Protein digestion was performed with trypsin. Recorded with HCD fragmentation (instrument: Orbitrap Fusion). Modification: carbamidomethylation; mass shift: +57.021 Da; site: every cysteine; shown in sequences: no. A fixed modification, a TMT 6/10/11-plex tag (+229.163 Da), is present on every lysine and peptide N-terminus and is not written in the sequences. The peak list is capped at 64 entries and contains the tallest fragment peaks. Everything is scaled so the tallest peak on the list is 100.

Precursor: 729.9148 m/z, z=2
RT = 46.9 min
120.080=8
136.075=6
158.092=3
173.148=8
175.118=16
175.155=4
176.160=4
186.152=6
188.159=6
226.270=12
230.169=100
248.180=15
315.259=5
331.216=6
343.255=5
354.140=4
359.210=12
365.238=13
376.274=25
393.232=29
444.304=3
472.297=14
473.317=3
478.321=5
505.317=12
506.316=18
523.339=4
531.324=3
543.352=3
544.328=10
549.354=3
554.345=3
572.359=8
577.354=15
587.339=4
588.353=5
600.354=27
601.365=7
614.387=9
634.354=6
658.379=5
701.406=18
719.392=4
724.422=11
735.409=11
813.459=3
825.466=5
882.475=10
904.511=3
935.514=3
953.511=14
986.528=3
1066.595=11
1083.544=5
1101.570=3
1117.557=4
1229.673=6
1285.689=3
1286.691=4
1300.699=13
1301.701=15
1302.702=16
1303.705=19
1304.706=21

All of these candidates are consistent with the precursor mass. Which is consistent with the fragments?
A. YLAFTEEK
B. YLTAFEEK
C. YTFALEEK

Option A, YLAFTEEK.

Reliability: 0.99
Matched peaks: 230.169 is tag ion, 393.232 is b1, 376.274 is y1, 506.316 is b2, 577.354 is b3, 953.511 is y6, 365.238 is a1, 505.317 is y2, 1066.595 is y7, 735.409 is y4, 724.422 is b4, 882.475 is y5, 120.080 is F immonium, 136.075 is Y immonium, 634.354 is y3, 1083.544 is b7, 825.466 is b5, 478.321 is a2, 549.354 is a3